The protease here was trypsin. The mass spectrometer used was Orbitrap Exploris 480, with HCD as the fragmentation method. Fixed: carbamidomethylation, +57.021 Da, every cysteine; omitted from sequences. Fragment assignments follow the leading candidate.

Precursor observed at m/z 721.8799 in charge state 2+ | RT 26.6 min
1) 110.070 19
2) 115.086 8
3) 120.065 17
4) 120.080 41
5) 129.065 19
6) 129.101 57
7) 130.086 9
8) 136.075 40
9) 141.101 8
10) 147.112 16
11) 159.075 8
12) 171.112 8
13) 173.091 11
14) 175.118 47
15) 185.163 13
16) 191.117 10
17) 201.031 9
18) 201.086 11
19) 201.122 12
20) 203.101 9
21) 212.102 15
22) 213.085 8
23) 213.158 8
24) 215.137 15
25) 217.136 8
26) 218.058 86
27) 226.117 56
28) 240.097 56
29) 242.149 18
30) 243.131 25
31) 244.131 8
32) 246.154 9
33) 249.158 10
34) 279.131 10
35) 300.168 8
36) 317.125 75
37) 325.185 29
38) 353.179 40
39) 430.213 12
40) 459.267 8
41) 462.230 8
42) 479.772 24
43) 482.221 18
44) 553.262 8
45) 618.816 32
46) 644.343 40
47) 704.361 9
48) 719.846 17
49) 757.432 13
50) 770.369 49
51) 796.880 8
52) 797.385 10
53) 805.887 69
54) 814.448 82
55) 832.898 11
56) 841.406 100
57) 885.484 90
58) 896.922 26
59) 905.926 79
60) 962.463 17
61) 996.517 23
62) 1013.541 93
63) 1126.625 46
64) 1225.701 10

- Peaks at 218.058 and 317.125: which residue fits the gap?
  gap=99.067; residue=valine (V); residue mass=99.068

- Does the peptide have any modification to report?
  No, none.

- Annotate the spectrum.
  1013.541: y10, 885.484: y9, 218.058: b2, 814.448: y8, 317.125: b3, 175.118: y1, 1126.625: y11, 644.343: y6, 996.517: y10-NH3, 242.149: int. AGL, 757.432: y7, 430.213: b4, 1225.701: y12, 246.154: y2, 459.267: y4

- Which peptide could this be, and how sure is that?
  GCVIQAGLGQNVAR 0.99

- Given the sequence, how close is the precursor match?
  -0.5 ppm, based on a calculated m/z of 721.8803.

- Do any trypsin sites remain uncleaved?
  None were missed.

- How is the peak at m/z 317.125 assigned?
  At m/z 317.125 the ion is b3, which denotes the first 3 residues (GCV), charge 1+.

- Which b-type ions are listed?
  b2, b3 and b4.